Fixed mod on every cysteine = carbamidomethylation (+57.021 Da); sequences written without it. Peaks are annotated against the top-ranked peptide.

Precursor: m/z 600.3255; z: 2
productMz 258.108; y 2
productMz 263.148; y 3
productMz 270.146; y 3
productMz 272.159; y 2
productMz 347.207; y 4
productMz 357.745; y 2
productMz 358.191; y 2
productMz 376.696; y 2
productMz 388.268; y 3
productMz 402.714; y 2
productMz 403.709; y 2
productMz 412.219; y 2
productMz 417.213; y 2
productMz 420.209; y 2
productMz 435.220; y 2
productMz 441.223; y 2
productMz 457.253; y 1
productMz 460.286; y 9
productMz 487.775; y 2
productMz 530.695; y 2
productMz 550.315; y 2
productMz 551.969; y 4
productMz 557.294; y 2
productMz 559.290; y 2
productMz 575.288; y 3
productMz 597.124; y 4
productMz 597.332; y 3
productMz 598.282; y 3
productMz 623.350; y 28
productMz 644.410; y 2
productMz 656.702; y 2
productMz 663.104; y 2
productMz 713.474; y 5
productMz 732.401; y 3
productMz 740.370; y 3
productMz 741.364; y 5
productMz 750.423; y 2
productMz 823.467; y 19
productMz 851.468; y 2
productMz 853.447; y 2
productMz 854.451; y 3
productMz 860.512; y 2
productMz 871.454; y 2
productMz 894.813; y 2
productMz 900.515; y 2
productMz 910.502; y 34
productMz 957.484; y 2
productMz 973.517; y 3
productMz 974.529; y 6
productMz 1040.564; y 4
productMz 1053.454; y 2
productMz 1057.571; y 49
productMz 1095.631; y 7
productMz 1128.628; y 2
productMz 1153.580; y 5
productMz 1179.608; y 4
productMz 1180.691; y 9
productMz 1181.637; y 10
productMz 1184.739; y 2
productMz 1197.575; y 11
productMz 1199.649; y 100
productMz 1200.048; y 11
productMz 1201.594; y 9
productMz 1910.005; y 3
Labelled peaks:
347.207	y3
460.286	y4
623.350	y5
823.467	y6
910.502	y7
1057.571	y8
740.370	b6
853.447	b7
559.290	b5-H2O
1199.649	parent
Possible sequences:
  AAFSK(+72.02)YLTAR: 90%
PTMs: lactylation on K5
Chemical formula: C55H86N14O16
Theoretical neutral mass: 1198.6346 Da
Error: +1.5 ppm
Explained intensity: 58%
Cleavages seen: 6 of 9
Observed mass: 1198.636 Da
Order not shown by the fragments: T8-R10

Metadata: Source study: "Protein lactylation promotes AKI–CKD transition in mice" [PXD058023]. Derived from Mus musculus. Conditions of this sample: material: kidney. The proteins had been digested by trypsin. The mass spectrometer was timsTOF Pro. Peaks come from MaxQuant's processed lists, in which most multiply charged fragments are given as 1+.